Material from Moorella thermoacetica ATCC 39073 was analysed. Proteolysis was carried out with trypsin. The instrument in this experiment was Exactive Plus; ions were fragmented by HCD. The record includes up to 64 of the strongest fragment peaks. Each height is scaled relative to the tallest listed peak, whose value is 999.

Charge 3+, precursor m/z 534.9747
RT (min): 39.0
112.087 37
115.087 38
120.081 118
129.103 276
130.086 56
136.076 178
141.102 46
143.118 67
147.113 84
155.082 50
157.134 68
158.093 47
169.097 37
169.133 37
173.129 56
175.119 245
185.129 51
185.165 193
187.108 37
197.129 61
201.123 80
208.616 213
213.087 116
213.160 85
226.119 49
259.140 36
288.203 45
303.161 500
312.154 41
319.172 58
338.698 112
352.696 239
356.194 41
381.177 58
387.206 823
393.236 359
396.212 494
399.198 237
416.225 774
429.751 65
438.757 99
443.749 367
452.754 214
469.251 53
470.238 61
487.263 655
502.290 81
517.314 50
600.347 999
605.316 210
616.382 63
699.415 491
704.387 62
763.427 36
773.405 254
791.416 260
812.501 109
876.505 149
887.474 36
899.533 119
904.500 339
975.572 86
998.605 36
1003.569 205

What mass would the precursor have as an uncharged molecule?
It is 1601.902 Da, since (m/z − 1.00728) × 3 gives that value.

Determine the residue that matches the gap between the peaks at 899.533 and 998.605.
The spacing comes out at 99.072. That corresponds to valine (V), residue mass 99.068.

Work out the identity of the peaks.
175.119 -> y1, 319.172 -> y3, 416.225 -> y4, 208.616 -> y4(2+), 487.263 -> y5, 600.347 -> y6, 699.415 -> y7, 812.501 -> y8, 899.533 -> y9, 998.605 -> y10, 393.236 -> b3, 605.316 -> b5, 303.161 -> b5(2+), 704.387 -> b6, 352.696 -> b6(2+), 791.416 -> b7, 396.212 -> b7(2+), 904.500 -> b8, 452.754 -> b8(2+), 1003.569 -> b9, 502.290 -> b9(2+), 158.093 -> y1-17, 399.198 -> y4-17, 469.251 -> y5-18, 470.238 -> y5-17, 120.081 -> b2-17(2+), 773.405 -> b7-18, 387.206 -> b7-18(2+), 887.474 -> b8-17, 443.749 -> b8-18(2+), 876.505 -> a8, 975.572 -> a9, 141.102 -> int(AP-28), 155.082 -> int(PG), 157.134 -> int(IA-28), 169.097 -> int(AP), 173.129 -> int(SL-28), 185.129 -> int(IA), 185.165 -> int(LV-28), 187.108 -> int(VS), 201.123 -> int(SL), 213.087 -> int(PD), 213.160 -> int(LV), 226.119 -> int(APG), 312.154 -> int(PDV), 112.087 -> imm. R-17

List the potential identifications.
RVHPDVSLVIAPGSR
ID confidence: 99%

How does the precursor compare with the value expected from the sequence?
Referenced to the computed m/z of 534.9740, the error is +1.3 ppm.

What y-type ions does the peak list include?
y1, y3, y4, y5, y6, y7, y8, y9 and y10.

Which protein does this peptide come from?
Aconitase (Moth_1882, Q2RHA7), residues 316 to 330 (shared; other genes: 1).